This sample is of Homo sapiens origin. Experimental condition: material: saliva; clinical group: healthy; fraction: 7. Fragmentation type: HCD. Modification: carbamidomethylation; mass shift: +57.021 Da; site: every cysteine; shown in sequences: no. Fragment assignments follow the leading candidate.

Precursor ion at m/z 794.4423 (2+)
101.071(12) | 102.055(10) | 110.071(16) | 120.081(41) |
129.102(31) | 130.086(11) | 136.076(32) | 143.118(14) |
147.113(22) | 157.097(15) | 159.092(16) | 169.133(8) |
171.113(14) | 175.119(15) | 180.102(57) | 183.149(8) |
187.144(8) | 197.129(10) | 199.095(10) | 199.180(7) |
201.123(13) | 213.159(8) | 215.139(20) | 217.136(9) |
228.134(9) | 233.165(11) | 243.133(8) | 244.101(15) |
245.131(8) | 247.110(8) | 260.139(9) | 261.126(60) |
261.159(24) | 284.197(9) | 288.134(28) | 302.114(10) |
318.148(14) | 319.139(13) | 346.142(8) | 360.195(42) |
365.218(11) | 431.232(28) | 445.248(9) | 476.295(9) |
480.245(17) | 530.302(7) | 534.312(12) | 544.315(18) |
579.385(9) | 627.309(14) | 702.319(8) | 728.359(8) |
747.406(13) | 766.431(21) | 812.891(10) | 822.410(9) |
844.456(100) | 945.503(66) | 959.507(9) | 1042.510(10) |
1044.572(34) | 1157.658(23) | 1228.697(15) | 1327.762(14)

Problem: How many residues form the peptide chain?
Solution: Peptide length = 15 residues.

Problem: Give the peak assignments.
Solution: y1 = 147.113; y4 = 480.245; y7 = 747.406; y8 = 844.456; y9 = 945.503; y10 = 1044.572; y11 = 1157.658; y12 = 1228.697; y13 = 1327.762; b2 = 261.126; b3 = 360.195; b4 = 431.232; b5 = 544.315; y1-H2O = 129.102; y1-NH3 = 130.086; y2-NH3 = 201.123; b2-CH4SO = 197.129; b6-CH4SO = 579.385; int(VA-CO) = 143.118; int(VA) = 171.113; int(LV) = 213.159; int(M[Oxidation]V) = 247.110; int(VAL) = 284.197; int(M[Oxidation]VA) = 318.148; int(PPAV) = 365.218; int(PPAVFD) = 627.309; F immonium = 120.081

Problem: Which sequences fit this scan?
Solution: LM[Oxidation]VALVTPPAVFDAK, secure, 98%

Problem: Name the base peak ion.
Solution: m/z 844.456 is y8: the last 8 residues (PPAVFDAK), charge 1+.

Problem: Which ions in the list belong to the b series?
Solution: b2, b3, b4 and b5.